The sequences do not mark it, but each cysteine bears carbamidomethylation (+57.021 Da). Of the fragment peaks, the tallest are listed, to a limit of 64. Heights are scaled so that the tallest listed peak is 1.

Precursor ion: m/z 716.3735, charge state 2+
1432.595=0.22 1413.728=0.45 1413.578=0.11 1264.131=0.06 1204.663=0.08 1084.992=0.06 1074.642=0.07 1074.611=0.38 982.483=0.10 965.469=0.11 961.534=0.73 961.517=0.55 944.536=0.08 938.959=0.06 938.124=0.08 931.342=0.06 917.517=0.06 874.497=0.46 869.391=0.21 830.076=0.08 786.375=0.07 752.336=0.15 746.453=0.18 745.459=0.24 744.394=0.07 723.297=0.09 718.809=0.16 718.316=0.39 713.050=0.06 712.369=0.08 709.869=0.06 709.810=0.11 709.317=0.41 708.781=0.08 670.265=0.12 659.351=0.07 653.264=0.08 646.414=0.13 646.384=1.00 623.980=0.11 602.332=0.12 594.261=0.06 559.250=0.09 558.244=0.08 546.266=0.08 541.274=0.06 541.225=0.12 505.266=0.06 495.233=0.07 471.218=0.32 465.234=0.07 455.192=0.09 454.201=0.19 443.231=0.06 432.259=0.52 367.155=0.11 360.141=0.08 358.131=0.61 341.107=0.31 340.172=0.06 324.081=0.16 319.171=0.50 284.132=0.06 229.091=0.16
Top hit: NNELSEVTIIGSR - very high
PTMs: none | Chemical formula: C59H102N18O23 | Theoretical neutral mass: 1430.7365 Da | Precursor mass error: -2.8 ppm | Explained intensity: 54% | Neutral mass: 1430.732 Da | Order taken from the database: T8-I9, G11-R13
Annotation: 319.171 = y3, 432.259 = y4, 646.384 = y6, 745.459 = y7, 874.497 = y8, 961.534 = y9, 1074.611 = y10, 602.332 = y11^2, 659.351 = y12^2, 229.091 = b2, 358.131 = b3, 471.218 = b4, 558.244 = b5, 786.375 = b7, 341.107 = b3-17, 454.201 = b4-17, 541.225 = b5-17, 670.265 = b6-17, 869.391 = b8-18, 982.483 = b9-18

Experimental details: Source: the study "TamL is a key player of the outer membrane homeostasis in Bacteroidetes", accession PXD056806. The sample originates from Flavobacterium johnsoniae. Conditions of this sample: medium: CYE medium. Protease used: trypsin. The mass spectrometer was timsTOF Pro.